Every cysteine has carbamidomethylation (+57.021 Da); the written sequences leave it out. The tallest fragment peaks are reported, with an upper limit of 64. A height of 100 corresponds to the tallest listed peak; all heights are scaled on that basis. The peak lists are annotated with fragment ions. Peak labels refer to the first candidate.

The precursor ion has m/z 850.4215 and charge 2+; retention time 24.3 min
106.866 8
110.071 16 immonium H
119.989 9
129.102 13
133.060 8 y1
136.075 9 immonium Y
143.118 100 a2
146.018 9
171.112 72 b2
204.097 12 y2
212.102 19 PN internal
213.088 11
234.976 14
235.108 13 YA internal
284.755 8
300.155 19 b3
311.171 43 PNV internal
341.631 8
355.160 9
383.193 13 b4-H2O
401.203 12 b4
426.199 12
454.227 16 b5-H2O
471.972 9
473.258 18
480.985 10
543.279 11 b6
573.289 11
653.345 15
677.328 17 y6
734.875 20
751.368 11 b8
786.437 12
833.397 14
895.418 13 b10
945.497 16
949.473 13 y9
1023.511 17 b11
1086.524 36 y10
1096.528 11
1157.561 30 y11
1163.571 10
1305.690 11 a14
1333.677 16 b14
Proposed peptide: AVETAAAHGSKPNVYAN
Confidence: 0.99
PTMs: none
Theoretical neutral mass: 1698.8325 Da
Intensity explained: 68%
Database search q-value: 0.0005
Protein's organism: Homo sapiens
Specificity: one end was not made by the enzyme
Stretches of unproven order: A1-V2, G9-S10, P12-V14

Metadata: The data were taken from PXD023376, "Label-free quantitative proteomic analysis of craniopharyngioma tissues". The sample analysed here came from Homo sapiens. Conditions of this sample: material: tumor tissue; clinical group: papillary craniopharyngioma. The enzyme used for digestion was trypsin. Instrument and fragmentation method: Q Exactive Plus, HCD.